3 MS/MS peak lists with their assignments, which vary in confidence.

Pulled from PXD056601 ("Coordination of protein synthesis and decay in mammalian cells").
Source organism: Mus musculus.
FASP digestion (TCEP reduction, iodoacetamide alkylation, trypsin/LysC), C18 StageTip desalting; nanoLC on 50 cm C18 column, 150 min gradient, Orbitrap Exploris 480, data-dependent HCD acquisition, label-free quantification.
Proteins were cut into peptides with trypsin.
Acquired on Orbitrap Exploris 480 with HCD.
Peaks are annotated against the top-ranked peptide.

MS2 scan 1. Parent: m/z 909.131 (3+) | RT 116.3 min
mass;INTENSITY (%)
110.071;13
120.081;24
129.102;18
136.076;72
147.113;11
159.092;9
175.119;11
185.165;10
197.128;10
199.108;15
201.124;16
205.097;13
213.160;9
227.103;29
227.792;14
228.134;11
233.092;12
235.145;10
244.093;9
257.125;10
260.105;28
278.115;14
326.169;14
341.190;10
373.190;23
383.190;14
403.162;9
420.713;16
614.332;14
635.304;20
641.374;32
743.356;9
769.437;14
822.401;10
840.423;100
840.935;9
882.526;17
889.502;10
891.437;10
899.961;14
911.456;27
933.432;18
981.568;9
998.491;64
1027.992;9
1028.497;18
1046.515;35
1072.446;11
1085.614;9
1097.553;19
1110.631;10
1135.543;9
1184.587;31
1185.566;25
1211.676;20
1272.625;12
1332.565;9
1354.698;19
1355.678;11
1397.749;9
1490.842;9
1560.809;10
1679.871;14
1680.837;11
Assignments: 147.113 y_1, 341.190 y_3, 614.332 y_6, 743.356 y_7, 840.423 y_8, 420.713 y_8(2+), 911.456 y_9, 998.491 y_10, 1097.553 y_11, 1184.587 y_12, 1354.698 y_14, 1679.871 y_17, 205.097 b_2, 933.432 b_10, 1046.515 b_11, 1272.625 b_13, 129.102 y_1-H2O, 822.401 y_8-H2O, 373.190 b_4-H2O, 1028.497 b_11-H2O, 199.108 int PE-CO, 201.124 int LS, 227.103 int PE, 326.169 int PEV, 383.190 int PEVG, 110.071 immonium H, 120.081 immonium F
Sequences that fit:
  FGVSAGLDGQ(deam)IPEVGLSVSAPESSVGHK, leaning, 65%
  FGVSAGLDGQIPEVGLSVSAPESSVGHK at M+1, doubtful, 25%
A deamidated peptide is hard to tell from a heavier isotope of the unmodified one.

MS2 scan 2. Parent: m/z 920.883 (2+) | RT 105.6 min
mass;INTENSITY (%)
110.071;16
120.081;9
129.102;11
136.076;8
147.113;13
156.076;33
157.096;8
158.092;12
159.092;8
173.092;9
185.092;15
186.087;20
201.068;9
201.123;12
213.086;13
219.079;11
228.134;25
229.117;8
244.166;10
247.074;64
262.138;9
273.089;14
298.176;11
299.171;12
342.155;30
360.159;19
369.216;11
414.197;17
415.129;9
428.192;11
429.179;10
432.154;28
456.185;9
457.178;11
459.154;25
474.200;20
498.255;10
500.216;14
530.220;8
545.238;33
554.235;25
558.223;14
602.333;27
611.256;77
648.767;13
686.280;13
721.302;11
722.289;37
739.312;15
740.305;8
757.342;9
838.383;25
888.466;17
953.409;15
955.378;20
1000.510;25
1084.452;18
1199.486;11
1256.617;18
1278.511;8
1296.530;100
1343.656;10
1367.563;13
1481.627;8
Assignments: 156.076 y_1, 342.155 y_2, 457.178 y_3, 554.235 y_4, 611.256 y_5, 739.312 y_6, 838.383 y_7, 953.409 y_8, 1084.452 y_9, 1199.486 y_10, 1296.530 y_11, 648.767 y_11(2+), 1367.563 y_12, 247.074 b_2, 360.159 b_3, 474.200 b_4, 545.238 b_5, 721.302 y_6-H2O, 722.289 y_6-NH3, 1278.511 y_11-H2O, 456.185 b_4-H2O, 219.079 a_2, 158.092 int NA-CO, 185.092 int PD-CO, 186.087 int NA, 201.123 int DI-CO, 213.086 int PD, 228.134 int IN, 229.117 int DI, 299.171 int INA, 414.197 int DINA, 459.154 int PDMD, 558.223 int PDMDV, 686.280 int PDMDVQ, 110.071 immonium H, 159.092 immonium W
Sequences that fit:
  MDINAPDMDVQGPDWH, confident, 99%
Mods: none | Explained intensity: 70%

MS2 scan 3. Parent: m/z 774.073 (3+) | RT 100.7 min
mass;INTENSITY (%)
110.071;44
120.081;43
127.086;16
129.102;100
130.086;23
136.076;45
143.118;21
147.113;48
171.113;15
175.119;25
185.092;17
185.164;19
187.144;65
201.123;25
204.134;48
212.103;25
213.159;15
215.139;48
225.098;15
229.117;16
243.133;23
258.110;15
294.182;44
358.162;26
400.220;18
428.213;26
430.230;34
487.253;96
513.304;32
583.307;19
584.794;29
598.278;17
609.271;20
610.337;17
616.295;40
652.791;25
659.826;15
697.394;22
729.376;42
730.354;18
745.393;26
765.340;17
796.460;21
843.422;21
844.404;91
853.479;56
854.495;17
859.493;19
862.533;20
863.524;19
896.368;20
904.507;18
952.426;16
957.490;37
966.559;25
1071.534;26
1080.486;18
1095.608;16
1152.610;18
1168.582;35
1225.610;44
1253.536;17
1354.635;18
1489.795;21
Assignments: 147.113 y_1, 204.134 y_2, 430.230 y_4, 487.253 y_5, 616.295 y_6, 729.376 y_7, 844.404 y_8, 957.490 y_9, 1071.534 y_10, 1168.582 y_11, 584.794 y_11(2+), 1225.610 y_12, 1354.635 y_13, 513.304 b_5, 697.394 b_7, 796.460 b_8, 853.479 b_9, 966.559 b_10, 1095.608 b_11, 1152.610 b_12, 129.102 y_1-H2O, 130.086 y_1-NH3, 598.278 y_6-H2O, 143.118 int GL-CO, 171.113 int GL, 185.092 int PS, 201.123 int ID-CO, 212.103 int PN, 215.139 int LE-CO, 229.117 int ID, 243.133 int LE, 358.162 int DLQ(deam), 400.220 int KGDV, 583.307 int PSVGLE
Sequences that fit:
  IKGDVPSVGLEGPNIDLQ(deam)GPEGK, confident, 99%
Mods: deamidation on Q18 | Explained intensity: 62%